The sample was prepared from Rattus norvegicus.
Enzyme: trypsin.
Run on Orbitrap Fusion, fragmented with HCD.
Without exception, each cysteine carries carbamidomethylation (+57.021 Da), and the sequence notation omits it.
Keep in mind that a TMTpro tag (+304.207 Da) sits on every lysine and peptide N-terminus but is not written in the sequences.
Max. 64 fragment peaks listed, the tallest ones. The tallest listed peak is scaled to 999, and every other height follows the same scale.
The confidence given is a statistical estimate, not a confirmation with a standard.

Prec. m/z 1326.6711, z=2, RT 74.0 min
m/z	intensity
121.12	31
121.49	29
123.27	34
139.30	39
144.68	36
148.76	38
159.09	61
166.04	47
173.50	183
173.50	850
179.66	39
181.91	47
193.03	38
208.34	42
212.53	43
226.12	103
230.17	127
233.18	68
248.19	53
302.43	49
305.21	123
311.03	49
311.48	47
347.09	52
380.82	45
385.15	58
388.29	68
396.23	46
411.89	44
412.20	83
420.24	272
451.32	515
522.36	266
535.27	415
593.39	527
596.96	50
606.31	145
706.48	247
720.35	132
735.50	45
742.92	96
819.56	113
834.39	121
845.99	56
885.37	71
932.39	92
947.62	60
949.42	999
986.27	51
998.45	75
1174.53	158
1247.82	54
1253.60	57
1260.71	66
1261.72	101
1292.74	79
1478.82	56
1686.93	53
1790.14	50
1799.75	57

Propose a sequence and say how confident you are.
DDANNDPQWSEEQLIAAK (near certain)

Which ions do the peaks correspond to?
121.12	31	?
121.49	29	?
123.27	34	?
139.30	39	?
144.68	36	?
148.76	38	?
159.09	61	W immonium
166.04	47	?
173.50	183	?
173.50	850	?
179.66	39	?
181.91	47	?
193.03	38	?
208.34	42	?
212.53	43	?
226.12	103	PQ internal
230.17	127	?
233.18	68	?
248.19	53	?
302.43	49	?
305.21	123	intact tag
311.03	49	?
311.48	47	?
347.09	52	?
380.82	45	?
385.15	58	?
388.29	68	?
396.23	46	?
411.89	44	?
412.20	83	PQW internal
420.24	272	b1
451.32	515	y1
522.36	266	y2
535.27	415	b2
593.39	527	y3
596.96	50	?
606.31	145	b3
706.48	247	y4
720.35	132	b4
735.50	45	?
742.92	96	?
819.56	113	y5
834.39	121	b5
845.99	56	?
885.37	71	?
932.39	92	b6-NH3
947.62	60	y6
949.42	999	b6
986.27	51	?
998.45	75	?
1174.53	158	b8
1247.82	54	?
1253.60	57	?
1260.71	66	?
1261.72	101	?
1292.74	79	y9
1478.82	56	y10
1686.93	53	?
1790.14	50	?
1799.75	57	?